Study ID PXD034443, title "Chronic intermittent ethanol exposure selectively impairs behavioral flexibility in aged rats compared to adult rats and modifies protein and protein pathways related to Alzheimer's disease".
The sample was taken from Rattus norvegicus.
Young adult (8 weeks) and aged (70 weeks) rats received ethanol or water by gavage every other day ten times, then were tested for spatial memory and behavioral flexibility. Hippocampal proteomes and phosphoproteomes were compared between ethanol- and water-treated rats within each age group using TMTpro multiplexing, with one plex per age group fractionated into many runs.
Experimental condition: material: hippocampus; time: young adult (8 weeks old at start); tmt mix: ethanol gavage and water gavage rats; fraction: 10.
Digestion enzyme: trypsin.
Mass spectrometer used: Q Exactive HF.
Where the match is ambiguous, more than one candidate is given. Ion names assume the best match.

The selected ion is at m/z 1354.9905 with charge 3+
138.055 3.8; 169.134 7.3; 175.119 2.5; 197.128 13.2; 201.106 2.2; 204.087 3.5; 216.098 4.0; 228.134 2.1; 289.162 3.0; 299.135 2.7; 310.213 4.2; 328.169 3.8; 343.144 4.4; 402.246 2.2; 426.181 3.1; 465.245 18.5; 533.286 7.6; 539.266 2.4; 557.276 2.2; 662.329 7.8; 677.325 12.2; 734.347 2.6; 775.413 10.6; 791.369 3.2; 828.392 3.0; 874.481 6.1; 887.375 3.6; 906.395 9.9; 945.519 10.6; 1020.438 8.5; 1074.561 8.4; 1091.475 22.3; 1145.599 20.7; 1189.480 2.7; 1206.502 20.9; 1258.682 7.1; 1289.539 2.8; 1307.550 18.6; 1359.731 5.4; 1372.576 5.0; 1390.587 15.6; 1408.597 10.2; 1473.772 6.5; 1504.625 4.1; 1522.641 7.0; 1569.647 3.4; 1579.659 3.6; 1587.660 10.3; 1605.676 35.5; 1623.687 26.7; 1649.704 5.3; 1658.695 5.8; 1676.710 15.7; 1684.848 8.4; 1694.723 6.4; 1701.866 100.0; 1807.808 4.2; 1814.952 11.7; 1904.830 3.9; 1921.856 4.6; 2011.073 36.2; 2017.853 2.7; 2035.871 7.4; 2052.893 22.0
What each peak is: 175.119 (y1 +R), 289.162 (y2 +N), 402.246 (y3 +I), 533.286 (y4 +M), 662.329 (y5 +E), 775.413 (y6 +I), 874.481 (y7 +V), 945.519 (y8 +A), 1074.561 (y9 +E), 1145.599 (y10 +A), 1258.682 (y11 +I), 1359.731 (y12 +T), 1473.772 (y13 +N), 1701.866 (y15 +PM), 1814.952 (y16 +I), 2011.073 (y18 +PV), 465.245 (b1 +[TMTpro]-C[Carbamidomethyl]), 677.325 (b3 +PD), 734.347 (b4 +G), 791.369 (b5 +G), 906.395 (b6 +D), 1020.438 (b7 +N), 1091.475 (b8 +A), 1206.502 (b9 +D), 1307.550 (b10 +T), 1408.597 (b11 +T), 1522.641 (b12 +N), 1623.687 (b13 +T), 1694.723 (b14 +A), 1807.808 (b15 +L), 1921.856 (b16 +N), 2052.893 (b17 +M), 1684.848 (y15-NH3), 1189.480 (b9-NH3), 1289.539 (b10-H2O), 1390.587 (b11-H2O), 1504.625 (b12-H2O), 1605.676 (b13-H2O), 1676.710 (b14-H2O), 1904.830 (b16-NH3), 2035.871 (b17-NH3), 169.134 (internal PV-CO), 197.128 (internal PV), 216.098 (internal TN), 228.134 (internal LN), 310.213 (internal PVI), 328.169 (internal MPV), 343.144 (internal NMP), 557.276 (internal PMNTI)
Proposed peptides:
- [TMTpro]-C[Carbamidomethyl]PDGGDNADTTNTALNMPVIPMNTIAEAVIEMINR [very high]
Molecular formula: C163[13C]7H281N45[15N]2O59S4 | Calculated mass: 4061.9491 Da | Mass error: +0.1 ppm | Explained intensity: 91% | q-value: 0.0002 | From protein: UDP-N-acetylglucosamine--peptide N-acetylglucosaminyltransferase 110 kDa subunit (Ogt, P56558) | Residues: 748-782 | Protein's organism: Rattus norvegicus | Residues the ladder does not order: P2-D3, P18-V19, P21-M22